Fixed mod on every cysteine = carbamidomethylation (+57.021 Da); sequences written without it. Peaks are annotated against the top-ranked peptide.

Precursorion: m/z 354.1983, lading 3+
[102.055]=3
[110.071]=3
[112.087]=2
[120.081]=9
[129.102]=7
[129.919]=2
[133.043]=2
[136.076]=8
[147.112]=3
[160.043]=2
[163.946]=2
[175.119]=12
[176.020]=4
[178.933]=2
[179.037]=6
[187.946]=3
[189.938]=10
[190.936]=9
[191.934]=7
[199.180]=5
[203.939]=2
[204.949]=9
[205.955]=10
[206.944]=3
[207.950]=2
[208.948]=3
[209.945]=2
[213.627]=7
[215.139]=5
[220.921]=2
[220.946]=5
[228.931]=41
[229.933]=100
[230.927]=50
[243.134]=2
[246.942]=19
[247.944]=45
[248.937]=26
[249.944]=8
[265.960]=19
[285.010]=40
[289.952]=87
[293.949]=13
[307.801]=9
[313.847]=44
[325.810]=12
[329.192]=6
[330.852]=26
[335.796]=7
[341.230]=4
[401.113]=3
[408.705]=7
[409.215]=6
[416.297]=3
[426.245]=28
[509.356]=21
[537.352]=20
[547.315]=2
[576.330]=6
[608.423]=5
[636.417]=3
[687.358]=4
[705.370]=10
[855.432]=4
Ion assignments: 175.119 -> y1; 416.297 -> y3; 576.330 -> y4; 705.370 -> y5; 687.358 -> y5-H2O; 408.705 -> y6-H2O++; 199.180 -> a2; 102.055 -> immonium E; 112.087 -> immonium R-NH3; 133.043 -> immonium C(cam)
Leading candidate: LLEECLKR - 0.90
PTMs: only the fixed ones
Precursor error: -1.5 ppm
Matched intensity: 6%
Bonds covered: 4 of 7
Residues the ladder does not order: L1-E3, L6-K7

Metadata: Proteins were subjected to digestion with trypsin. The software merged each recognised isotope cluster into one peak at charge 1.